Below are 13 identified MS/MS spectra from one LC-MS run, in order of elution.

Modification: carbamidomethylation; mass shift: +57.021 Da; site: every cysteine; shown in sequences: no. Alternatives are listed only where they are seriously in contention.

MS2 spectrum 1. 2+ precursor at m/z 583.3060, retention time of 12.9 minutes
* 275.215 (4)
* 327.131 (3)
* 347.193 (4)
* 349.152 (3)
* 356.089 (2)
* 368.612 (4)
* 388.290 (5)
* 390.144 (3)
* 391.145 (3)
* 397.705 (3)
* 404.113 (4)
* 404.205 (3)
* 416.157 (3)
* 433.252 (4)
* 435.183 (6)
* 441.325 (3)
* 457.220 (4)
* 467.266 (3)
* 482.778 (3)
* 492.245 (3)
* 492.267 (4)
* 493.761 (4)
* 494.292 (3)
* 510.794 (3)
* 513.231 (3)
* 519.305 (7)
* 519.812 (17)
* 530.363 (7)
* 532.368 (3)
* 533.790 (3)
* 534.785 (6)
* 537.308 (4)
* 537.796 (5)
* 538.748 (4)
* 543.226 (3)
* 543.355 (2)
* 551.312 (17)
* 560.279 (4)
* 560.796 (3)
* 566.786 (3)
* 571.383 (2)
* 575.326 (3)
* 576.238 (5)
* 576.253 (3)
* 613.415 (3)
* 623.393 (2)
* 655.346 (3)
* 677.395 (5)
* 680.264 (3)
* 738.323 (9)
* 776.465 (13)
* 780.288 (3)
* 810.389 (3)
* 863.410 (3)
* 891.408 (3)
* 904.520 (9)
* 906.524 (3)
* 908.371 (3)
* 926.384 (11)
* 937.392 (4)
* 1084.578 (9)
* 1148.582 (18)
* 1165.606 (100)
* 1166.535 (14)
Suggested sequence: M[Oxidation]NQVM[Oxidation]AALKK
Assignment confidence: 90%
Cleavages seen: 6 of 9; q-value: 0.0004; Taxon: Caulobacter vibrioides
Fragment ions: y3 = 388.290 | b3 = 390.144 | y5 = 530.363 | y6 = 677.395 | y7 = 776.465 | a8 = 863.410 | b8 = 891.408 | y8 = 904.520 | parent = 1165.606

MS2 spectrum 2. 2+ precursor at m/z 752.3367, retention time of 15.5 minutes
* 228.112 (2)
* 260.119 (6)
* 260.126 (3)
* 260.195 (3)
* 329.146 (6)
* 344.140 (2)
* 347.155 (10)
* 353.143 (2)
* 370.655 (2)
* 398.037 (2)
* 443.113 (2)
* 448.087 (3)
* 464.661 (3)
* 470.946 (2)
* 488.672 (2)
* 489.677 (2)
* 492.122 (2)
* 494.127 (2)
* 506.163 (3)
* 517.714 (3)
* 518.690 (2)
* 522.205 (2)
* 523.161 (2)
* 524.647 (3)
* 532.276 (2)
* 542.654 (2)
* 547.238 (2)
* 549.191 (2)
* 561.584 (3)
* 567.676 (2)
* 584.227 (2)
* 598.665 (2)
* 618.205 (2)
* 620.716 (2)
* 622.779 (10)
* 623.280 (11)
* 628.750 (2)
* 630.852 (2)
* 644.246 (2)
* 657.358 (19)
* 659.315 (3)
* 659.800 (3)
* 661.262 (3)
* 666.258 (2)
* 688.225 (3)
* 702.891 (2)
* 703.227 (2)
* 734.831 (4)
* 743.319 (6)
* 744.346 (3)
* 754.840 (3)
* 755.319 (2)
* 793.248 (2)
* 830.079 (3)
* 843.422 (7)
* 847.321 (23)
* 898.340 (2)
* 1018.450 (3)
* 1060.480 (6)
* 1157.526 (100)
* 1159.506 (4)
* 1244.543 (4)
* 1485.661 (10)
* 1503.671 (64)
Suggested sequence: TSASPGCGEPNGELK
Assignment confidence: 90%
Cleavages seen: 6 of 14; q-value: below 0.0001; Taxon: Caulobacter vibrioides
Fragment ions: b3 = 260.126 | y2 = 260.195 | b4-H2O = 329.146 | b4 = 347.155 | y12++ = 622.779 | y12++ iso1 = 623.280 | y6 = 657.358 | b7 = 661.262 | y8 = 843.422 | b9 = 847.321 | y10 = 1060.480 | y11 = 1157.526 | y12 = 1244.543 | parent = 1503.671

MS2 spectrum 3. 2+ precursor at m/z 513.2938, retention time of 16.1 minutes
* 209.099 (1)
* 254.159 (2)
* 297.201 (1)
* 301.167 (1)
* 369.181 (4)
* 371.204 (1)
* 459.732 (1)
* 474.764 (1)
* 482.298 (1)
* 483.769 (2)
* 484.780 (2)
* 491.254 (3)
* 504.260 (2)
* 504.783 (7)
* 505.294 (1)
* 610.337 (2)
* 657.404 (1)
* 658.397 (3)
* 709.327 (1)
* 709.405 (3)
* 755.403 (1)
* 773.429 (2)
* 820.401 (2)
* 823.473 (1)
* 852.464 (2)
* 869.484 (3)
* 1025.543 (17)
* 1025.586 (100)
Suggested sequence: RPDGLAVAAR
Assignment confidence: 90%
Cleavages seen: 5 of 9; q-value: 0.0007; Taxon: Caulobacter vibrioides
Fragment ions: b2 = 254.159 | parent-NH3++ = 504.783 | b6 = 610.337 | y7 = 657.404 | b7 = 709.405 | y8-NH3 = 755.403 | y9-NH3 = 852.464 | y9 = 869.484 | parent = 1025.586

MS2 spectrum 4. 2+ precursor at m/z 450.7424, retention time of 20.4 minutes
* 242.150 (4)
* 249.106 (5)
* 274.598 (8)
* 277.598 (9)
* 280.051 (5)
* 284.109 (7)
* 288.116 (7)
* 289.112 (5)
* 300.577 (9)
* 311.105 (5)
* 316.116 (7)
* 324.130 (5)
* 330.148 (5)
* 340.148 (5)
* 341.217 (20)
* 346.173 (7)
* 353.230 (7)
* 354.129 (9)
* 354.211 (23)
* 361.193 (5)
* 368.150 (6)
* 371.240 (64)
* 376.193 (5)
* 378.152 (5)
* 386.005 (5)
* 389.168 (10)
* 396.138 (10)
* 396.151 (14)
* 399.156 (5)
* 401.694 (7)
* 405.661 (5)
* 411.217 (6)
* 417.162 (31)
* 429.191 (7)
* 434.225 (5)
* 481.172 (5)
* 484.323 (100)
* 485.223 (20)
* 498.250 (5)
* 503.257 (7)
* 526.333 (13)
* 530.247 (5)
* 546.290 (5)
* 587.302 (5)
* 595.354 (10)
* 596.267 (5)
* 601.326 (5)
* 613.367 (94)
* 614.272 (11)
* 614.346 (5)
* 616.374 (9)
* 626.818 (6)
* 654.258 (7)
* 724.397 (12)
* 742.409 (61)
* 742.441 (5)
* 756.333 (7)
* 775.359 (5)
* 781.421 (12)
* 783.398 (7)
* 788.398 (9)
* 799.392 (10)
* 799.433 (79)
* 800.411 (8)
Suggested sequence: TGEELPVR
Assignment confidence: 99%
Cleavages seen: 5 of 7; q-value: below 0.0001; Taxon: Caulobacter vibrioides
Fragment ions: b3 = 288.116 | internal GEE = 316.116 | y3-H2O = 353.230 | y3-NH3 = 354.211 | y3 = 371.240 | a4 = 389.168 | b4-H2O = 399.156 | b4 = 417.162 | y4 = 484.323 | b5 = 530.247 | y5-H2O = 595.354 | y5 = 613.367 | y6-H2O = 724.397 | y6 = 742.409 | y7-H2O = 781.421 | y7 = 799.433

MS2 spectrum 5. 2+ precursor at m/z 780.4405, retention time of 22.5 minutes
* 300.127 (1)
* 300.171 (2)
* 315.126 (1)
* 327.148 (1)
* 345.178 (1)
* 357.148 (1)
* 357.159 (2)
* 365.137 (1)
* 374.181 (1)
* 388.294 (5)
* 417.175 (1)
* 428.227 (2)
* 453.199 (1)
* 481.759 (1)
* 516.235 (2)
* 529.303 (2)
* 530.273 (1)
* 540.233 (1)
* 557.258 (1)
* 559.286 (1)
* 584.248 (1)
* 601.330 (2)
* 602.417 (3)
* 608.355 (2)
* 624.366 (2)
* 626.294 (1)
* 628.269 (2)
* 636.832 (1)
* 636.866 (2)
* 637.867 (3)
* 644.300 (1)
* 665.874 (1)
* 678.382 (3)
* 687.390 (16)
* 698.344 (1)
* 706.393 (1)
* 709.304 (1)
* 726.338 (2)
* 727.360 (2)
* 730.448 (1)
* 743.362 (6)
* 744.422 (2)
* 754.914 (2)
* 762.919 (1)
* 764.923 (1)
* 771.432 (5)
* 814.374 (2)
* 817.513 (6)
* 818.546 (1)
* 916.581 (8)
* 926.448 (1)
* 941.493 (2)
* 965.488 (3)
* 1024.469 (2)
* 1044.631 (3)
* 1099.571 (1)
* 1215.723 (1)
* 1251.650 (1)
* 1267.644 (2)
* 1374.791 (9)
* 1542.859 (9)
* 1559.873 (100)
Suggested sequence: SVTGGNQVSQTILKK
Assignment confidence: 99%
Cleavages seen: 8 of 14; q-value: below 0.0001; Taxon: Caulobacter vibrioides
Fragment ions: b4 = 345.178 | y3 = 388.294 | b6 = 516.235 | y5 = 602.417 | y11++ = 608.355 | b7-H2O = 626.294 | y12++ = 636.866 | b7 = 644.300 | y13-H2O++ = 678.382 | y13++ = 687.390 | b8-NH3 = 726.338 | b8 = 743.362 | parent-H2O++ = 771.432 | y7 = 817.513 | y8 = 916.581 | y9 = 1044.631 | y11 = 1215.723 | b13-H2O = 1267.644 | parent = 1559.873

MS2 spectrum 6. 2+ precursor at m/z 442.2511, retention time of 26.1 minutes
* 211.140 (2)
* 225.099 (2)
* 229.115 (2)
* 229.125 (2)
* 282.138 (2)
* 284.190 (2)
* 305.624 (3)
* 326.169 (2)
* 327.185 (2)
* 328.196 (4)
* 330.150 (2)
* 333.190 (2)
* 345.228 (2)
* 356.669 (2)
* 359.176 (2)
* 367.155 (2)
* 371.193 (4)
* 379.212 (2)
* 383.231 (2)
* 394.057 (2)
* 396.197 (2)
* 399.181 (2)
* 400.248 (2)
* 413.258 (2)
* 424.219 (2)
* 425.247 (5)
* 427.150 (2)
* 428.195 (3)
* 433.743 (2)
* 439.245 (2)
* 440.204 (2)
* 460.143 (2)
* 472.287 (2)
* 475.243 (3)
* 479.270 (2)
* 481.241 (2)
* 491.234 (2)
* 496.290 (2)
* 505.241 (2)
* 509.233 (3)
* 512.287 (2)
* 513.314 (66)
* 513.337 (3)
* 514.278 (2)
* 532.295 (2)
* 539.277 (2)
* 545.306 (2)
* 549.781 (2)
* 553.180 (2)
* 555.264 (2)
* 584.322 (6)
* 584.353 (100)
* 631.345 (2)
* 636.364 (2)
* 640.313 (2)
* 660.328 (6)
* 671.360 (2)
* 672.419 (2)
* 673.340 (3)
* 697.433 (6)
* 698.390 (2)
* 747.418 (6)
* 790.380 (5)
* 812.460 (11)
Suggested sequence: ADIAAPLGR
Assignment confidence: 95%
Cleavages seen: 5 of 8; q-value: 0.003; Taxon: Caulobacter vibrioides
Fragment ions: y3-NH3 = 328.196 | y3 = 345.228 | b4 = 371.193 | b5-H2O = 424.219 | y4-NH3 = 425.247 | parent-NH3++ = 433.743 | y5-NH3 = 496.290 | y5 = 513.314 | b6 = 539.277 | y6 = 584.353 | y7 = 697.433 | y8 = 812.460

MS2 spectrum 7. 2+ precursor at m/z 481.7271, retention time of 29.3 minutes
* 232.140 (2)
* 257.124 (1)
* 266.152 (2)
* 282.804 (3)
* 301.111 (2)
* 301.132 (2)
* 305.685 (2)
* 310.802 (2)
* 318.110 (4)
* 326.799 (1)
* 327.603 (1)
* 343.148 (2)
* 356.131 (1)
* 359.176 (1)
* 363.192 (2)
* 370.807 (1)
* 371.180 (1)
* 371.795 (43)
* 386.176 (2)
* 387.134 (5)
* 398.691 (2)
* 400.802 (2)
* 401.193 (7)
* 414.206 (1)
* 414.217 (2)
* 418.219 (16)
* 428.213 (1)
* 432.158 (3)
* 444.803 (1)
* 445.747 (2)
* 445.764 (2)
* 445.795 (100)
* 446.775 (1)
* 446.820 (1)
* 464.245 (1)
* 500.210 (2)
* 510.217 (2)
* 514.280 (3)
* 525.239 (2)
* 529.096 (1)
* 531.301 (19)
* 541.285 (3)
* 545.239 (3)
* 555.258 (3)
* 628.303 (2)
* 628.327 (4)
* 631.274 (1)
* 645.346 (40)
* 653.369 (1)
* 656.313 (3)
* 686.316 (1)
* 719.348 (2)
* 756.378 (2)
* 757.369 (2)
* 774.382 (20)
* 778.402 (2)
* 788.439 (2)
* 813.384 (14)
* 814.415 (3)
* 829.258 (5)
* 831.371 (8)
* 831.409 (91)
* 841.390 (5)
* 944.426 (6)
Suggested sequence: MGENLWGR
Assignment confidence: 99%
Cleavages seen: 6 of 7; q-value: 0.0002; Taxon: Caulobacter vibrioides
Fragment ions: y2 = 232.140 | y4++ = 266.152 | internal GEN = 301.111 | b3 = 318.110 | y3-NH3 = 401.193 | y3 = 418.219 | b4 = 432.158 | y4-NH3 = 514.280 | y4 = 531.301 | b5 = 545.239 | y5 = 645.346 | y6-H2O = 756.378 | y6 = 774.382 | y7 = 831.409

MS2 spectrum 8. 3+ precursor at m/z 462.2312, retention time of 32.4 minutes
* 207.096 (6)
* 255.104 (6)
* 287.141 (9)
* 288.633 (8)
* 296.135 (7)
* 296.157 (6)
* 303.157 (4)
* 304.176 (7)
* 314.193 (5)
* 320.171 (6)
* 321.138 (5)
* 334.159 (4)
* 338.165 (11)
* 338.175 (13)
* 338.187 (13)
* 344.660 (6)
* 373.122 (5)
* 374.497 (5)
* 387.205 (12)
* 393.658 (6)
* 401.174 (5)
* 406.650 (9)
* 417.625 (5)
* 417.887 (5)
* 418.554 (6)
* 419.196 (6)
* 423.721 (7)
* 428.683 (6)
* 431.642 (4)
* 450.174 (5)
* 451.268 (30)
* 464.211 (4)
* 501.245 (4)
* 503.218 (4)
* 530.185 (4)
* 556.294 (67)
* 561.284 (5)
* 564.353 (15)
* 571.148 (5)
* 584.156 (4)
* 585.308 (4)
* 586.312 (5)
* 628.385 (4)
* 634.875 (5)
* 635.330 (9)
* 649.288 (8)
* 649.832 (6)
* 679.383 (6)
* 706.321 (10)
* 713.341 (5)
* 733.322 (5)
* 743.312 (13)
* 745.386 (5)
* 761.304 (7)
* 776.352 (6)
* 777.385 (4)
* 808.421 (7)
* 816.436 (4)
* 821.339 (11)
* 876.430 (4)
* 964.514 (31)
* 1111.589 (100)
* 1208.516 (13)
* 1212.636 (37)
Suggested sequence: DGTFREDLLYR
Assignment confidence: 99%
Cleavages seen: 9 of 10; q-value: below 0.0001; Taxon: Caulobacter vibrioides
Fragment ions: internal FR = 304.176 | y2-H2O = 320.171 | y2 = 338.187 | b6-H2O++ = 344.660 | y3 = 451.268 | y8++ = 556.294 | y4 = 564.353 | y10++ = 635.330 | y5 = 679.383 | b6 = 706.321 | y6 = 808.421 | b7 = 821.339 | y7 = 964.514 | y8 = 1111.589 | y9 = 1212.636

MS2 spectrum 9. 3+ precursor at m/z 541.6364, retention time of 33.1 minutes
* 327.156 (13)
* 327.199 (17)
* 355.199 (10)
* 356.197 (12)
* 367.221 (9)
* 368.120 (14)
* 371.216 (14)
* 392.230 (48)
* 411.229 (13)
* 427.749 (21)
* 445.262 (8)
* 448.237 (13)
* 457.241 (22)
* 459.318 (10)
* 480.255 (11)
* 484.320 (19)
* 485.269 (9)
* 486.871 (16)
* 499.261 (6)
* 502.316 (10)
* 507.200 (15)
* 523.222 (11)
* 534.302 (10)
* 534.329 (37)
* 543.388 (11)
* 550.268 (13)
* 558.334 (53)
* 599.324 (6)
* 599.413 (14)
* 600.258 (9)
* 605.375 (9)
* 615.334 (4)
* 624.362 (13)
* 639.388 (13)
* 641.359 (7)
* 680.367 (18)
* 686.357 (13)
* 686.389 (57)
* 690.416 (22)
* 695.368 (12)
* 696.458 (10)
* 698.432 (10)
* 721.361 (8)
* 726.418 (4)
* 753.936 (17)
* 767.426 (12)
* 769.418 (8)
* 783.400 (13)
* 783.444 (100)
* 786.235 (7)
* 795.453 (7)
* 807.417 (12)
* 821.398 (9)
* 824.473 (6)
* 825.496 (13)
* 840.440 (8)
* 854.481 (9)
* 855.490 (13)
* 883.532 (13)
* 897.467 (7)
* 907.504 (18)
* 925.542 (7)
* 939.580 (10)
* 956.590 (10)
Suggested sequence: AGGAVVSGVAAPGAGLNVR
Assignment confidence: 90%
Cleavages seen: 6 of 18; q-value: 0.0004; Taxon: Caulobacter vibrioides
Fragment ions: internal LNV = 327.199 | b5 = 356.197 | y8++ = 392.230 | y9++ = 427.749 | y5 = 558.334 | b8 = 599.324 | b9-H2O = 680.367 | y7 = 686.389 | y18-H2O++ = 767.426 | b10 = 769.418 | y8 = 783.444 | y9 = 854.481

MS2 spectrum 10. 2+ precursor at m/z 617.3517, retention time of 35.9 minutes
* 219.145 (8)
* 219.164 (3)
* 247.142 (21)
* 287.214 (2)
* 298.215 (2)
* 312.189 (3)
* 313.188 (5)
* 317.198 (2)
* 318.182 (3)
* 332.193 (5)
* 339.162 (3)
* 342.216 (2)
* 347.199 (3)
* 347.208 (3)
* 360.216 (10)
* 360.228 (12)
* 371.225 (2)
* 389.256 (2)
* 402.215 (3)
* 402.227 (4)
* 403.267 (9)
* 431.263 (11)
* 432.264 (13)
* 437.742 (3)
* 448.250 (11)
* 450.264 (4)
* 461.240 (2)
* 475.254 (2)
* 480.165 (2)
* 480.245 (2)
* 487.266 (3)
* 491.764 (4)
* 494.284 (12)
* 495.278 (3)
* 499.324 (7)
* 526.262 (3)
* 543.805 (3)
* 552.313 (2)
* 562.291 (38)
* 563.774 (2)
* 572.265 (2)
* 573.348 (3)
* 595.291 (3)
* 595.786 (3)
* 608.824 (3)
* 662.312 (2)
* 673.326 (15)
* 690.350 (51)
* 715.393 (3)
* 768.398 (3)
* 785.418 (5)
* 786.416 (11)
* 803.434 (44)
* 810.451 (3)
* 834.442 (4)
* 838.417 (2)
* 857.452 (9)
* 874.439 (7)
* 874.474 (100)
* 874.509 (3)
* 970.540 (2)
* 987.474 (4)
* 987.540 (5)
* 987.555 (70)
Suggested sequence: FVIALQNTATR
Assignment confidence: 99%
Cleavages seen: 7 of 10; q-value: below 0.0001; Taxon: Caulobacter vibrioides
Fragment ions: a2 = 219.145 | b2 = 247.142 | internal ALQ = 313.188 | b3-H2O = 342.216 | y3 = 347.208 | b3 = 360.228 | y7++ = 402.227 | a4 = 403.267 | b4 = 431.263 | y8++ = 437.742 | y4 = 448.250 | y9++ = 494.284 | y5 = 562.291 | y6-NH3 = 673.326 | y6 = 690.350 | y7-H2O = 785.418 | y7-NH3 = 786.416 | y7 = 803.434 | y8-NH3 = 857.452 | y8 = 874.474 | y9-NH3 = 970.540 | y9 = 987.555

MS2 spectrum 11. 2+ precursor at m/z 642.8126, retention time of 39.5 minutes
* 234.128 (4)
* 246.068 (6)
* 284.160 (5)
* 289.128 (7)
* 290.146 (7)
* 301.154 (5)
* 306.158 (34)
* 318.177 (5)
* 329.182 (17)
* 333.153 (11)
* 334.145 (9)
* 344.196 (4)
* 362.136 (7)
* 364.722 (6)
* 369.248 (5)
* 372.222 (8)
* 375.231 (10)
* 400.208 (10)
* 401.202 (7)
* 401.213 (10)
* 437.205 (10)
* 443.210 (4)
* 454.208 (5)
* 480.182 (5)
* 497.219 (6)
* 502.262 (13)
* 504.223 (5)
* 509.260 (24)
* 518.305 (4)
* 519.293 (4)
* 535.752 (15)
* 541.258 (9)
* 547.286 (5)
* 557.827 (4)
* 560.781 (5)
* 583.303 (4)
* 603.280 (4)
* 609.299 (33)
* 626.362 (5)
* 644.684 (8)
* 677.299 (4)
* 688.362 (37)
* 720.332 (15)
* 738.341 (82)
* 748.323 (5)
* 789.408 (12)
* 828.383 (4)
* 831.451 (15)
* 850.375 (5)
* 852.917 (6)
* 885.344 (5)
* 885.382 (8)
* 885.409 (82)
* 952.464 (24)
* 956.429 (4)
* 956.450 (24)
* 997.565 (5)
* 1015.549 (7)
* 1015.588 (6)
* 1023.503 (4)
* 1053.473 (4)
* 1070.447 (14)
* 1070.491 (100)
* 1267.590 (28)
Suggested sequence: TLNAFETAFDR
Assignment confidence: 99%
Cleavages seen: 6 of 10; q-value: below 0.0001; Taxon: Caulobacter vibrioides
Fragment ions: y2 = 290.146 | b3 = 329.182 | internal NAF = 333.153 | y7++ = 443.210 | a5 = 519.293 | y9++ = 535.752 | b5 = 547.286 | y5 = 609.299 | y6-H2O = 720.332 | y6 = 738.341 | y7 = 885.409 | y8 = 956.450 | y9-NH3 = 1053.473 | y9 = 1070.491

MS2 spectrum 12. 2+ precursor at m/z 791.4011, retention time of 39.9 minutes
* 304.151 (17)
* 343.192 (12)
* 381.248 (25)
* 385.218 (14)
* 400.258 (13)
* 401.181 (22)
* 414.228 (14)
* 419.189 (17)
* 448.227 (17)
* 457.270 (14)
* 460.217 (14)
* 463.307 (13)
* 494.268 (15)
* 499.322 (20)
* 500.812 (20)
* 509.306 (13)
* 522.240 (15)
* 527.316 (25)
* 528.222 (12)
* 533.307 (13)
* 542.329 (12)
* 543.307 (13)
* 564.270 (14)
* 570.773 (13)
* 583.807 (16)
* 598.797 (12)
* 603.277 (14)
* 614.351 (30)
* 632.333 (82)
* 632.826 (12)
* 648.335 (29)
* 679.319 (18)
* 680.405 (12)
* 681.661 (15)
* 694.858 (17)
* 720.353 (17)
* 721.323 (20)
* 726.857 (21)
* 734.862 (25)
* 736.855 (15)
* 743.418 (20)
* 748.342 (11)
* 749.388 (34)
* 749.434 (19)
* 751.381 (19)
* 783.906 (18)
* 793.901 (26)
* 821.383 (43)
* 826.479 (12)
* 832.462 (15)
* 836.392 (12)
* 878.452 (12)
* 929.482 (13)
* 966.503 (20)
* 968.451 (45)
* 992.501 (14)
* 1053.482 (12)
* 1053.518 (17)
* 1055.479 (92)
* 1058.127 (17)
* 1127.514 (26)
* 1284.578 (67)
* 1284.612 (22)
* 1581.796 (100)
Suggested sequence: LLATGASFDALAM[Oxidation]ER
Assignment confidence: 90%
Cleavages seen: 6 of 14; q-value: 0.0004; Taxon: Caulobacter vibrioides
Fragment ions: b4-H2O = 381.248 | a6 = 499.322 | b6-H2O = 509.306 | y4 = 522.240 | b6 = 527.316 | b7 = 614.351 | y14++ = 734.862 | b8-H2O = 743.418 | y7 = 821.383 | b10-H2O = 929.482 | y8 = 968.451 | y9 = 1055.479 | y12 = 1284.578 | parent = 1581.796

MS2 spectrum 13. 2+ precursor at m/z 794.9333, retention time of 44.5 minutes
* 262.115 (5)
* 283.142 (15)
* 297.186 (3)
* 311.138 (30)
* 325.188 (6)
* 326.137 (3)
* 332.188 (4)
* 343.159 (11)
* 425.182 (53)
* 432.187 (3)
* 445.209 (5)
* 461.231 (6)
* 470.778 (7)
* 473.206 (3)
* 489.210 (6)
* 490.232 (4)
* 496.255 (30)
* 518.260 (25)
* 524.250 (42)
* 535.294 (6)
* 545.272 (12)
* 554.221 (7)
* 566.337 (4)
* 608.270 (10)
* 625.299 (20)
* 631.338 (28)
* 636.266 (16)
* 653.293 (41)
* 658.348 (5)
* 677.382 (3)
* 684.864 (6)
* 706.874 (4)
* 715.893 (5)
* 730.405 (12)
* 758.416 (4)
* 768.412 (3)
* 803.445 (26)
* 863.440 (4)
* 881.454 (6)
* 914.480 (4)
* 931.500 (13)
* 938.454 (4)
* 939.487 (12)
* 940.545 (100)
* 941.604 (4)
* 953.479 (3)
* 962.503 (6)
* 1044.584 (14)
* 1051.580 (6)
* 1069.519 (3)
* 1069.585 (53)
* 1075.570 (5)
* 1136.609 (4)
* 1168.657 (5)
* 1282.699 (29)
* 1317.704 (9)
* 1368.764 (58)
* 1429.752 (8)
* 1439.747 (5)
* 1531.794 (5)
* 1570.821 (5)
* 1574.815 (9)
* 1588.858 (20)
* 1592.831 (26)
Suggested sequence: GYPNIIQPTLVMSR
Assignment confidence: 90%
Cleavages seen: 5 of 13; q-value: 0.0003; Taxon: Caulobacter vibrioides
Fragment ions: b4 = 432.187 | b5 = 545.272 | b6 = 658.348 | y7 = 803.445 | y8-NH3 = 914.480 | y8 = 931.500 | y9 = 1044.584 | y12 = 1368.764

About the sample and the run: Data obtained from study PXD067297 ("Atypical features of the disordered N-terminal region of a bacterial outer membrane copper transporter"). The sample was sourced from Caulobacter vibrioides NA1000. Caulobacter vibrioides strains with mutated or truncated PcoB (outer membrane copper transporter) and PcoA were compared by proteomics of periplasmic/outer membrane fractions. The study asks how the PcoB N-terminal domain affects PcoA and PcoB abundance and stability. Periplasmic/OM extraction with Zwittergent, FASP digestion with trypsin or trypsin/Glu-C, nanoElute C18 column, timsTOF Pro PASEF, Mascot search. Recorded for this sample: strain: NA1000; medium: PYE. Digestion was done with trypsin. The instrument in this experiment was timsTOF Pro.